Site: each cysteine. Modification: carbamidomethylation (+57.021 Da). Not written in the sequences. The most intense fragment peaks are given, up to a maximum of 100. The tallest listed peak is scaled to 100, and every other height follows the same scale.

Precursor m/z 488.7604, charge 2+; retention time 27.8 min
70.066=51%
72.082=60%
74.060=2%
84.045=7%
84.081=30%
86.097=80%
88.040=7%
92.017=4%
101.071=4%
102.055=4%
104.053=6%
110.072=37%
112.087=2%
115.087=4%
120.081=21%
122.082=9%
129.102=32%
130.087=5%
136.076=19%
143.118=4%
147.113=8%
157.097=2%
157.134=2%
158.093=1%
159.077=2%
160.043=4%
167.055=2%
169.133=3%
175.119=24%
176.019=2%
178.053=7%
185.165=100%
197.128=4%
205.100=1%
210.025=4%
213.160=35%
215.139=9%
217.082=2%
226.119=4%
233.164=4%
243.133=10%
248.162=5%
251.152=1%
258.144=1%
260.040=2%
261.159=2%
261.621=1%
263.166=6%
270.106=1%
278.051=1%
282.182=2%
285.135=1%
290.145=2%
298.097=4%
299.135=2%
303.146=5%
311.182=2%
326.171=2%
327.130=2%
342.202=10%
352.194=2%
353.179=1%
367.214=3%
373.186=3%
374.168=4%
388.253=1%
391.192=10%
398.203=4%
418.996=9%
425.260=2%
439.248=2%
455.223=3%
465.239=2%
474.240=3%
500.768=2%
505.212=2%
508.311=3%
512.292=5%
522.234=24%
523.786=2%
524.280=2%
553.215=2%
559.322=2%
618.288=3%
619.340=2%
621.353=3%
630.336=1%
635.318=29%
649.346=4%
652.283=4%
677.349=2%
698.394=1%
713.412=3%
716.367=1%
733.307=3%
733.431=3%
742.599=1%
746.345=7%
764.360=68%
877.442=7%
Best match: VIEIMTDR
Reliability: high, 99%
Runners-up: none in contention
Mods: none
Monoisotopic mass: 975.5059 Da
Bond coverage: 7 of 7
Order taken from the database: none
Assignments:
Imm-V: 72.08
Imm-T: 74.06
Imm-E-18: 84.05
Imm-L/I: 86.10
Imm-D: 88.04
Imm-E: 102.06
Imm-M: 104.05
Imm-R-17: 112.09
y1-17: 158.09
y1: 175.12
a2: 185.17
b2: 213.16
internal IE-28: 215.14
internal TD: 217.08
internal IE: 243.13
y4(2+): 261.62
y2: 290.15
b3: 342.20
y3-18: 373.19
y3-17: 374.17
y3: 391.19
y4-17: 505.21
y4: 522.23
y5-17: 618.29
y5: 635.32
y6-18: 746.35
y6: 764.36
y7: 877.44

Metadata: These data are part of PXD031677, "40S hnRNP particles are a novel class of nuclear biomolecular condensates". Species sampled: Homo sapiens. Proteolytic enzyme: trypsin.